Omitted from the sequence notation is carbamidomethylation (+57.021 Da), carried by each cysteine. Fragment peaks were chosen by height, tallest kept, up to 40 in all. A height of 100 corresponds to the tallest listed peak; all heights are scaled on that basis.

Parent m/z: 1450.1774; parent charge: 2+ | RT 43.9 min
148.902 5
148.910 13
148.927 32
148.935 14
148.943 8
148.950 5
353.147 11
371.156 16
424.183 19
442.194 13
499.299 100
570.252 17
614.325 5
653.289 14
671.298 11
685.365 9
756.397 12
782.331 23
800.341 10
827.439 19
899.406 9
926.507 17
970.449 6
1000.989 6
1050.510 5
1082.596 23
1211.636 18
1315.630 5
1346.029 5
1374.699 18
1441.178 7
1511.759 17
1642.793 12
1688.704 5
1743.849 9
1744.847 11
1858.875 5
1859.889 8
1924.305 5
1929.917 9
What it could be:
1) [+26.0157]-AGDTAQTEVAADTMHYEGVVAAADGPGIR [90%]
Mods: an acetaldehyde adduct on the N-terminus; Theoretical neutral mass: 2898.3454 Da; Explained intensity: 83%; Backbone bonds with an ion: 21 of 28
Fragment matches:
- b4-H2O, 353.147
- b4, 371.156
- b5-H2O, 424.183
- b5, 442.194
- y5, 499.299
- b6, 570.252
- y6, 614.325
- b7-H2O, 653.289
- b7, 671.298
- y7, 685.365
- y8, 756.397
- b8-H2O, 782.331
- b8, 800.341
- y9, 827.439
- b9, 899.406
- y10, 926.507
- b10, 970.449
- y20^2+, 1000.989
- y21^2+, 1050.510
- y12, 1082.596
- y13, 1211.636
- y26^2+, 1315.630
- y14, 1374.699
- p-H2O^2+, 1441.178
- y15, 1511.759
- y16, 1642.793
- y17, 1743.849
- y17 M+1, 1744.847
- y18, 1858.875
- y18 M+1, 1859.889
- y19, 1929.917

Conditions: Organism: Prevotella intermedia ATCC 25611 = DSM 20706. Protease used: trypsin. The mass spectrometer was Orbitrap Fusion Lumos.